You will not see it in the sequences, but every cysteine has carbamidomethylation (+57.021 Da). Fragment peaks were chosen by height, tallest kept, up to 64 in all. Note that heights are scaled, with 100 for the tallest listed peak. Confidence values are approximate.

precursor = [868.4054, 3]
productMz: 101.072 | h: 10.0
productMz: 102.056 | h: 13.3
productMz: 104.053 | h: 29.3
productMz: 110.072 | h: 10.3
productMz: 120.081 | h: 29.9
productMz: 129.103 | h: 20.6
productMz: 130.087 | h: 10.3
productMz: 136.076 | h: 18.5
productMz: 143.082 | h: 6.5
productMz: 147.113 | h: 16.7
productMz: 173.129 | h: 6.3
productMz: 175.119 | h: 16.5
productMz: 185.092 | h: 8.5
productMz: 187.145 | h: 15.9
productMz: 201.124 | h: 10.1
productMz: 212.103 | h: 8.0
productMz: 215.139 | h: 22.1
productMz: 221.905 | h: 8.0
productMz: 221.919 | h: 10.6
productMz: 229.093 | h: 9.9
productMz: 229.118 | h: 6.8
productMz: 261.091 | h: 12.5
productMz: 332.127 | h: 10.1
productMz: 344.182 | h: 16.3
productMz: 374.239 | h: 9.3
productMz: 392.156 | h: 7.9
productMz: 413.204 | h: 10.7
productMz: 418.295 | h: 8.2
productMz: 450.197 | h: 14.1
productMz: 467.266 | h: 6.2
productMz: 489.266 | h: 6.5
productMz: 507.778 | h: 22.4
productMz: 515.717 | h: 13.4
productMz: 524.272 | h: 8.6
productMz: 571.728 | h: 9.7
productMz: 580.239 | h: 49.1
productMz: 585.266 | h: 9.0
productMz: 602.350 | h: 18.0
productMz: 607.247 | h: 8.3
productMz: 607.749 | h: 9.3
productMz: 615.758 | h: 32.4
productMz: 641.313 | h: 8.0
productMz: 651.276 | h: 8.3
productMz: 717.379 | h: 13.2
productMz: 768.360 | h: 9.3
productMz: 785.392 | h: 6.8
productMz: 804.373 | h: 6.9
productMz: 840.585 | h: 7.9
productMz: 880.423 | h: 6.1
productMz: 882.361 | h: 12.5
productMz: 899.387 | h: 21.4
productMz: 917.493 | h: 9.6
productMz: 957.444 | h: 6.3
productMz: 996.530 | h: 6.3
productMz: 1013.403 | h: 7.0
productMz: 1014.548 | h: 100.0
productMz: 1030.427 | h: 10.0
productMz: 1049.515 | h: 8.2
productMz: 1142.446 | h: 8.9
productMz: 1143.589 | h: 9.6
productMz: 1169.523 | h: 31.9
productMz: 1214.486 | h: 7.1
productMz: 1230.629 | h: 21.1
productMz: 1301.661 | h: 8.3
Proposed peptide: QGLHSMNMMEAAASEPSLDLDNLK via the M+1 peak
Probability: 90%
PTMs: none; Calculated monoisotopic mass: 2601.1873 Da; From protein: Bone morphogenetic protein receptor type-2 (BMPR2, Q13873); Protein positions: 181-204; Taxon: Homo sapiens; Residues whose order the peaks leave open: Q1-M8, S17-L18, N22-L23
Marked peaks:
y9: 1014.548
b10^2: 580.239
b11^2: 615.758
M immonium: 104.053
y9^2: 507.778
b8: 899.387
y11: 1230.629
y1-H2O: 129.103
y5: 602.350
y1: 147.113
b8^2: 450.197
b9^2: 515.717
E immonium: 102.056
y6: 717.379
b8-NH3: 882.361
int. ME: 261.091
int. PSLD: 413.204
y1-NH3: 130.087
H immonium: 110.072
int. MEA: 332.127
int. SL: 201.124
a1: 101.072
b9: 1030.427
b10-NH3^2: 571.728
y8: 917.493
y10: 1143.589
b11-NH3^2 isotope: 607.749
y3: 374.239
b10-NH3: 1142.446
int. PS: 185.092
y12: 1301.661
b12^2: 651.276
b11-NH3^2: 607.247
int. PSLDLD: 641.313
b9-NH3: 1013.403
int. LD: 229.118
int. AA: 143.082
y4: 489.266
int. SL-CO: 173.129
y9-H2O: 996.530

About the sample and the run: Material from Homo sapiens was analysed. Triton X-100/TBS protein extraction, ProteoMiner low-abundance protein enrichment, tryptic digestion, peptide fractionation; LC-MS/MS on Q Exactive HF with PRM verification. Sample details: material: kidney tissue; method: LC-MS/MS, Q Exactive HF. Enzyme used for proteolysis: trypsin. MS2 fragmentation method: HCD.